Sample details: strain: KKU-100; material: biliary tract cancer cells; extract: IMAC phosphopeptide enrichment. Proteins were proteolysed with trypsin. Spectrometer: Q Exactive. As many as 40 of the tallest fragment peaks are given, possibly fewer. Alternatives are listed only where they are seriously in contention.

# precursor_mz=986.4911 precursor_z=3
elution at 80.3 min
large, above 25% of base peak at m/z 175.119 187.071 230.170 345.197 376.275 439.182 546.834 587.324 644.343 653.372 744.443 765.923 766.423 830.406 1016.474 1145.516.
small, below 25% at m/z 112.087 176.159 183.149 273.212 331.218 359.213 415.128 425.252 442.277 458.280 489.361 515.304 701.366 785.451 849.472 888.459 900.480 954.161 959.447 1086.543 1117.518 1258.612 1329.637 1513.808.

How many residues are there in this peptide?
The peptide has 25 residues.

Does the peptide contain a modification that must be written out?
Yes: a TMT 6/10/11-plex tag on the N-terminus and phosphorylation on S24.

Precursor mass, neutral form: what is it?
2956.451 Da, the result of (m/z minus 1.00728) times 3.

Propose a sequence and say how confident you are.
* [+229.1629]-DLGEGEEGELAPPEDLLGRPQALS[+79.9663]R: 0.99

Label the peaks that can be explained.
230.170 is cleaved tag, 345.197 is b1, 1145.516 is b9, 644.343 is b4, 653.372 is y6-H3PO4, 546.834 is y10-H3PO4^2, 830.406 is b6, 766.423 is y14-H3PO4^2 M+1, 1016.474 is b8, 187.071 is internal GE, 439.182 is internal PPED, 765.923 is y14-H3PO4^2, 175.119 is y1, 515.304 is b3, 701.366 is b5, 458.280 is b2, 959.447 is b7, 1117.518 is a9, 1329.637 is b11, 112.087 is imm(R-NH3)

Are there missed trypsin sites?
No missed sites.

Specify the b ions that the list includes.
b1, b2, b3, b4, b5, b6, b7, b8, b9 and b11.

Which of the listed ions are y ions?
y1.

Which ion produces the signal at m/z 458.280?
Ion: b2. m/z: 458.280. Corresponds to the first 2 residues (DL), charge 1+.